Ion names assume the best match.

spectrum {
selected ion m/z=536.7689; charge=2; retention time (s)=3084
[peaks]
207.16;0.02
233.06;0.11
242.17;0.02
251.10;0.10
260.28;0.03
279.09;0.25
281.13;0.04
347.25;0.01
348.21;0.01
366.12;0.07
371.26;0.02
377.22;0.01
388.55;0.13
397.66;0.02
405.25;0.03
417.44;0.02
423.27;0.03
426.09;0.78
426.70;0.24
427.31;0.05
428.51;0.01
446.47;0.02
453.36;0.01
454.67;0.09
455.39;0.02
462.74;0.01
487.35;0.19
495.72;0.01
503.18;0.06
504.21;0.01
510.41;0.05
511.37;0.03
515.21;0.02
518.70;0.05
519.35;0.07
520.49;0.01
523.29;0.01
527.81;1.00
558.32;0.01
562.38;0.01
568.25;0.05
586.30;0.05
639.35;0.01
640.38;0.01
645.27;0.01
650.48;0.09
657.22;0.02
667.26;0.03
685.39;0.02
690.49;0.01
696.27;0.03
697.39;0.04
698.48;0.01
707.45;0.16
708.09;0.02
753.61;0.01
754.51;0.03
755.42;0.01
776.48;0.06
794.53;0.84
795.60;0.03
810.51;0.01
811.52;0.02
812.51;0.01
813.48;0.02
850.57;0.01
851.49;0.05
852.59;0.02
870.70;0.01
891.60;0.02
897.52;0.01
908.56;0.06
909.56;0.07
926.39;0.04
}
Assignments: a2 251.10 | y2 260.28 | b2 279.09 | b3 366.12 | b4-18 405.25 | b4 423.27 | y8^2+ 455.39 | y4 487.35 | prec-18^2+ 527.81 | b5-18 568.25 | b5 586.30 | y5 650.48 | b6-18 667.26 | y6 707.45 | y7-18 776.48 | y7 794.53 | y7 isotope 795.60 | b7 813.48 | y8-18 891.60 | b8-18 908.56 | b8 926.39
Peptide candidates:
1) YDSGYVQLK (prob. 0.99)
Chemical formula: C49H73N11O16 | Precursor mass error: -0.4 ppm | Intensity explained: 57% | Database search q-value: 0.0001 | Source protein: Inositol 2-dehydrogenase/D-chiro-inositol 3-dehydrogenase (iolG, P26935) | Position in protein: 129-137 | Taxon: Bacillus subtilis | Residues the ladder does not order: V6-Q7

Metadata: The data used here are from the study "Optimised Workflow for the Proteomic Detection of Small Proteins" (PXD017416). Sample species: Bacillus subtilis subsp. subtilis str. 168. Protease: trypsin. For these spectra the fragmentation method was CID. Fragment masses are of low resolution, good to about 0.5 m/z.